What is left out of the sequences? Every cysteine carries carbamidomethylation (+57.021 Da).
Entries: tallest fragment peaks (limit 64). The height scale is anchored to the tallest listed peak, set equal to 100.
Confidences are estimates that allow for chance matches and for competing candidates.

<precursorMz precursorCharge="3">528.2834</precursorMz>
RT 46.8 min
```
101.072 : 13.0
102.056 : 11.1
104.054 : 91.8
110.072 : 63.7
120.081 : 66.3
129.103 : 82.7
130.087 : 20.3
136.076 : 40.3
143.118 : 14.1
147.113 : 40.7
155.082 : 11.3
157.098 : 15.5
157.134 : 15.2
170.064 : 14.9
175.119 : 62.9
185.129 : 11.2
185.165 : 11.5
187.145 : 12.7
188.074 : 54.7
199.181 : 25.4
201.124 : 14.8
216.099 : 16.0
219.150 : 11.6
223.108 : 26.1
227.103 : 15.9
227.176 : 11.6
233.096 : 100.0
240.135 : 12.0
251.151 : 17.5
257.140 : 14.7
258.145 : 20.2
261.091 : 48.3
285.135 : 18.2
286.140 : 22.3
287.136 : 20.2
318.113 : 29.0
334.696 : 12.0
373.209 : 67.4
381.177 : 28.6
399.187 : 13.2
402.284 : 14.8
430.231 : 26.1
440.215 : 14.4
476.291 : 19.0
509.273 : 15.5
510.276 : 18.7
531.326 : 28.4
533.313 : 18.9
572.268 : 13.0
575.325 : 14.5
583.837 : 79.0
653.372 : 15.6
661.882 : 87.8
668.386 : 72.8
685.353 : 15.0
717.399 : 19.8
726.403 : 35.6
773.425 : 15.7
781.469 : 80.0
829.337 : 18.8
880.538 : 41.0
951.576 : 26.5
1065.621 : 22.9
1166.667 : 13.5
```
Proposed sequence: MEGVTNAVLHEVKR
Confidence: very high, 99%
Mods: none | Elemental formula: C67H115N21O21S | Intensity explained: 64% | Protein match: Alpha-ketoglutarate-dependent dioxygenase FTO (FTO, Q9C0B1) | Organism: Homo sapiens | Observed mass: 1581.828 Da | Order taken from the database: V12-K13
Peaks accounted for: y1 at 175.119 | y3 at 402.284 | y4 at 531.326 | y5 at 668.386 | y5++ at 334.696 | y6 at 781.469 | y7 at 880.538 | y8 at 951.576 | y8++ at 476.291 | y9 at 1065.621 | y9++ at 533.313 | y10 at 1166.667 | y10++ at 583.837 | y12++ at 661.882 | y13++ at 726.403 | b2 at 261.091 | b3 at 318.113 | y10-NH3++ at 575.325 | y12-NH3++ at 653.372 | y13-H2O++ at 717.399 | a2 at 233.096 | internal-GV-CO at 129.103 | internal-GV at 157.098 | internal-VT at 201.124 | internal-TN at 216.099 | internal-GVT-H2O at 240.135 | internal-LH at 251.151 | internal-GVT at 258.145 | internal-EGV at 286.140 | internal-TNA at 287.136 | imm. E at 102.056 | imm. M at 104.054 | imm. H at 110.072

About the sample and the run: Species sampled: Homo sapiens. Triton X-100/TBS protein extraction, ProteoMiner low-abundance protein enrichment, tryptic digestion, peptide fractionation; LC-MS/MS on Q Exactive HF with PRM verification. Experimental condition: material: bladder tissue; method: LC-MS/MS, Q Exactive HF. The enzyme used for digestion was trypsin. The fragmentation method was HCD.